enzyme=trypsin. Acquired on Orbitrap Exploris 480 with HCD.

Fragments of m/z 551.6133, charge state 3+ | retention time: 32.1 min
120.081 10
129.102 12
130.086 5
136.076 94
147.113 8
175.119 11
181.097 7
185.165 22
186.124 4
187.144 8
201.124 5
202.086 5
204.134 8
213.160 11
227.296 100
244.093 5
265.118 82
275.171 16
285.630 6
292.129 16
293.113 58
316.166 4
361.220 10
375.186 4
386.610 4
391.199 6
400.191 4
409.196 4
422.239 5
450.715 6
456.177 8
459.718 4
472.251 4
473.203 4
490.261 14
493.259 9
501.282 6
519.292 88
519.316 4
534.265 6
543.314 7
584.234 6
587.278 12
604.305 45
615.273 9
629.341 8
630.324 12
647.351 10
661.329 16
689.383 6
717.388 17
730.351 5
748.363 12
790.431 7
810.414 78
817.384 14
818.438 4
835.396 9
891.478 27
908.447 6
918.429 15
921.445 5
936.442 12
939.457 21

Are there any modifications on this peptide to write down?
No modifications to list.

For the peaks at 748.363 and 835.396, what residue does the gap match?
Taking the difference yields 87.033, in agreement with serine (S), residue mass 87.032.

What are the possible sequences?
IREFDSSTLNESVR (99%)

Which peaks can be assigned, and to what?
120.081 immonium F | 175.119 y1 | 361.220 y3 | 409.196 b7-18^2+ | 459.718 b8-18^2+ | 472.251 y4-18 | 490.261 y4 | 587.278 y5-17 | 604.305 y5 | 661.329 b5 | 717.388 y6 | 730.351 b6-18 | 748.363 b6 | 817.384 b7-18 | 818.438 y7 | 835.396 b7 | 908.447 a8 | 918.429 b8-18 | 936.442 b8
Probable second peptide in the scan: YEYQPFAGK/2 at m/z 551.76, with 147.113 y1 | 204.134 y2 | 275.171 y3 | 293.113 b2 | 422.239 y4 | 456.177 b3 | 519.292 y5 | 584.234 b4 | 647.351 y6 | 810.414 y7 | 939.457 y8